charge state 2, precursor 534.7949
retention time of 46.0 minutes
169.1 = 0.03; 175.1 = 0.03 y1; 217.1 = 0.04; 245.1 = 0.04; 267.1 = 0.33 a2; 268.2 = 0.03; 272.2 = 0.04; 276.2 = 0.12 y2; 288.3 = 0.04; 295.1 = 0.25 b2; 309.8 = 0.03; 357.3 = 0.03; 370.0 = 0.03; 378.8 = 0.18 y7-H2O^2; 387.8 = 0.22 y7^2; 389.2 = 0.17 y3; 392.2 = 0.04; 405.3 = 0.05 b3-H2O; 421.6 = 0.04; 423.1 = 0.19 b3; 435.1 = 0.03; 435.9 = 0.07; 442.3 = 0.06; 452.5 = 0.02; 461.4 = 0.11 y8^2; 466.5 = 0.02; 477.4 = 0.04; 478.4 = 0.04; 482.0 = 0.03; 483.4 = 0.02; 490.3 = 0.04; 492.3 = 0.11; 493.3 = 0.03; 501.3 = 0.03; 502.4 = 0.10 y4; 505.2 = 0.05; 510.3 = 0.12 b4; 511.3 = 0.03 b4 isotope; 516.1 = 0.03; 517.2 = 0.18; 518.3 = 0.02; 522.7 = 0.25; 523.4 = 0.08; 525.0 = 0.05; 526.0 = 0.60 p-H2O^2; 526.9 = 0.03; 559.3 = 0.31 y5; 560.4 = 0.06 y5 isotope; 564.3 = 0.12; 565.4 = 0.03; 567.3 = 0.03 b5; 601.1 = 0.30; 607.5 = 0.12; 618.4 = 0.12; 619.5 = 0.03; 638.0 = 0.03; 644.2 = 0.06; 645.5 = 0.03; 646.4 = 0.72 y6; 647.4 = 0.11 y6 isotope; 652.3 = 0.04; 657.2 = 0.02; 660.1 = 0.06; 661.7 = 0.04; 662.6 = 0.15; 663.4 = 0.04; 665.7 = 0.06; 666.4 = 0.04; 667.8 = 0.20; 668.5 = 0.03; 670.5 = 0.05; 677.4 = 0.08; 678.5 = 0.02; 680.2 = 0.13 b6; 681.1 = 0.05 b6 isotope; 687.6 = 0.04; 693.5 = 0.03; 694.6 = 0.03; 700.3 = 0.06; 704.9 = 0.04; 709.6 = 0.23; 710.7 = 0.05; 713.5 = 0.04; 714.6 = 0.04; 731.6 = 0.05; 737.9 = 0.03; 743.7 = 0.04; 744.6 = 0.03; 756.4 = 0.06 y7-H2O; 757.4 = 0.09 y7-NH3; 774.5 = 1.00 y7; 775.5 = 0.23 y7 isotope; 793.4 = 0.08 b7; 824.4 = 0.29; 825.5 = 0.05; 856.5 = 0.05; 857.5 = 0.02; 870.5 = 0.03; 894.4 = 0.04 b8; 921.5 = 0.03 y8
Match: FFQSGLLTR [0.99]
Mods: none | Calculated monoisotopic mass: 1067.5764 Da | Error: -1.1 ppm | Matched intensity: 55% | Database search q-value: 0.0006 | Precursor neutral mass: 1067.575 Da | Residues whose order the peaks leave open: none

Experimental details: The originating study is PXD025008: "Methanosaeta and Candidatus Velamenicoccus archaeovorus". Experimental condition: run type: fraction series; organism: Methanosaeta and Candidatus Velamenicoccus archaeovorus (enrichment culture); material: cells; medium: methanogenic medium with limonene as carbon source; fraction: gel slice 10. The sample was digested using trypsin. Fragmentation by CID; spectra measured on LTQ Orbitrap Velos. MS2 resolution: low (0.5 m/z tolerance).